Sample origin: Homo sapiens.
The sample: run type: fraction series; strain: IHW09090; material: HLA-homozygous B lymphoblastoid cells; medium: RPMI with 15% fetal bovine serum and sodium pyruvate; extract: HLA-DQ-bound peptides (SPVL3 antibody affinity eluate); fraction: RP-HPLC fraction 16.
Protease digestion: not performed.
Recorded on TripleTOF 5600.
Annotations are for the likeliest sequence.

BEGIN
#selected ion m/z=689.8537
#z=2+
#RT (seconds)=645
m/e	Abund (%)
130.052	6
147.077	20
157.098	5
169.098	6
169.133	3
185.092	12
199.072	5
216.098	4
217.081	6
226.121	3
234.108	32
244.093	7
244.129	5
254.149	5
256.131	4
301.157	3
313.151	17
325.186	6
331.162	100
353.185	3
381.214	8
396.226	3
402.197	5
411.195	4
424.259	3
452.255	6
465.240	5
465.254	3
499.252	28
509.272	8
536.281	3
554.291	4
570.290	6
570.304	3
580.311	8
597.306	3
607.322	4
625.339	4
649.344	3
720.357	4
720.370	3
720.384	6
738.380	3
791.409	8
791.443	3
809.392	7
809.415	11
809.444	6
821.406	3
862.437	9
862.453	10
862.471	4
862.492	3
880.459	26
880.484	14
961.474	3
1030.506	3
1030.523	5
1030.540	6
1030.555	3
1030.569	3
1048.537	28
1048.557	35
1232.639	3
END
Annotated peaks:
m/z 147.077: y1
m/z 234.108: y2
m/z 331.162: y3
m/z 402.197: y4
m/z 499.252: y5
m/z 570.290: y6
m/z 169.098: b2
m/z 256.131: b3
m/z 353.185: b4
m/z 452.255: b5
m/z 509.272: b6
m/z 580.311: b7
m/z 738.380: b9
m/z 809.415: b10
m/z 880.459: b11
m/z 1048.537: b13
m/z 1232.639: b15
m/z 130.052: y1-NH3
m/z 216.098: y2-H2O
m/z 217.081: y2-NH3
m/z 313.151: y3-H2O
m/z 720.370: b9-H2O
m/z 791.409: b10-H2O
m/z 862.437: b11-H2O
m/z 1030.540: b13-H2O
m/z 325.186: a4
m/z 424.259: a5
m/z 157.098: int(VG)
m/z 185.092: int(PS)
m/z 226.121: int(TAA-H2O)
m/z 244.129: int(TAA)
m/z 254.149: int(PVG)
m/z 381.214: int(PSPV)
Putative peptide: APSPVGAGTAAPAPSQ (almost certain, 99%)
Mods: none; Molecular formula: C59H95N17O21; Precursor error: +2.9 ppm; Bonds covered: 13 of 15; Organism: Homo sapiens; Measured neutral mass: 1377.693 Da